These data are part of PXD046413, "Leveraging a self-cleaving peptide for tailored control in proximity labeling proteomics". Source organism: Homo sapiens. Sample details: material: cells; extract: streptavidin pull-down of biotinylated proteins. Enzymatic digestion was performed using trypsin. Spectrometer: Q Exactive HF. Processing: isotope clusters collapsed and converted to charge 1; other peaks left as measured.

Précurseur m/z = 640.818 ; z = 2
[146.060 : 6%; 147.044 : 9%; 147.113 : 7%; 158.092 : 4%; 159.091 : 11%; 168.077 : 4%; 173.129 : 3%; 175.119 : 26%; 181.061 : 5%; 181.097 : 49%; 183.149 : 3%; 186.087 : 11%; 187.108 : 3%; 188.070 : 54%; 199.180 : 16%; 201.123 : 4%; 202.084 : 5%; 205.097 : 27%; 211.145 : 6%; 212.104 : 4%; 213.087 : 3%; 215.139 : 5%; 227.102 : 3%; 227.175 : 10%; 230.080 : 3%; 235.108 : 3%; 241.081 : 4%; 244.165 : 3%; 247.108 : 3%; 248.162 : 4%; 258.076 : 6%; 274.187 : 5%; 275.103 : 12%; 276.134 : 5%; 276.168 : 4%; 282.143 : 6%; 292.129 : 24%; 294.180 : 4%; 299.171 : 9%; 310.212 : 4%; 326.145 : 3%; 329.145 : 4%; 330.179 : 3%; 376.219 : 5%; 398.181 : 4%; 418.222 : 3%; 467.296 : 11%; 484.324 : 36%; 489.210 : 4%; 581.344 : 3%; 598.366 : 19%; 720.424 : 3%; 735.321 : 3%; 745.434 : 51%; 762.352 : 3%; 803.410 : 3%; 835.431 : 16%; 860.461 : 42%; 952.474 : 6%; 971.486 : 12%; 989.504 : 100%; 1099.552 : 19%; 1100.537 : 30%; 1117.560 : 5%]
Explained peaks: y1-NH3+ = 158.092, y1+ = 175.119, PL-CO internal = 183.149, PL internal = 211.145, NP internal = 212.104, y2+ = 274.187, b2-NH3+ = 275.103, b2+ = 292.129, PLV internal = 310.212, y4-NH3+ = 467.296, y4+ = 484.324, y5-NH3+ = 581.344, y5+ = 598.366, y6+ = 745.434, y7+ = 860.461, y8-H2O+ = 971.486, y8+ = 989.504, y9-H2O+ = 1099.552, y9-NH3+ = 1100.537, y9+ = 1117.560
Ranking:
- YQEDFNPLVR	confident
Modifications: none
Share of listed intensity explained: 54%
Source protein: Queuine tRNA-ribosyltransferase accessory subunit 2 (QTRT2, Q9H974)
Protein positions: 340-349
Organism: Homo sapiens
Neutral mass: 1279.621 Da